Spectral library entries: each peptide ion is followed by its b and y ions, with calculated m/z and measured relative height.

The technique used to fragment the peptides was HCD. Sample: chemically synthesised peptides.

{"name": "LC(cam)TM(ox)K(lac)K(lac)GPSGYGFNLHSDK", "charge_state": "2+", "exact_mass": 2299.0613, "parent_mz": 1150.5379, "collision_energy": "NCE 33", "mz": [1378.6385,1321.6172,486.2307,1578.7546,917.4476,1137.5323,349.1718,713.3577,599.3148,1778.8708,147.1128], "intensity": [1000,410,354,323,296,243,174,142,127,125,75], "assignment": ["y13","y12","y4","y14","y8","y10","y3","y6","y5","y15","y1"]}

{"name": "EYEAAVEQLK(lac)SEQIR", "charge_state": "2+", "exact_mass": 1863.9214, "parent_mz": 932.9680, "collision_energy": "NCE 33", "mz": [1202.6376,175.1190,1301.7059,832.4523,632.3362,1372.7430,1073.5950,293.1132,945.5364,416.2616,1443.7802,564.2300,422.1558,493.1929,545.3042,288.2030,1572.8228], "intensity": [1000,714,584,547,497,415,405,312,263,198,197,195,191,139,124,103,42], "assignment": ["y9","y1","y10","y6","y5","y11","y8","b2","y7","y3","y12","b5","b3","b4","y4","y2","y13"]}

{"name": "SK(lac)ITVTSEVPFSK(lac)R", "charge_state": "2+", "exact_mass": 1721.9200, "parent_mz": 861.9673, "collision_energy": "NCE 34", "mz": [288.1554,175.1190,1122.5790,706.3882,1322.6951,1021.5313,401.2395,1435.7792,1221.6473,805.4567,502.2871,934.4993,375.2350], "intensity": [1000,934,894,613,607,368,344,315,292,235,104,96,69], "assignment": ["b2","y1","y9","y5","y11","y8","b3","y12","y10","y6","b4","y7","y2"]}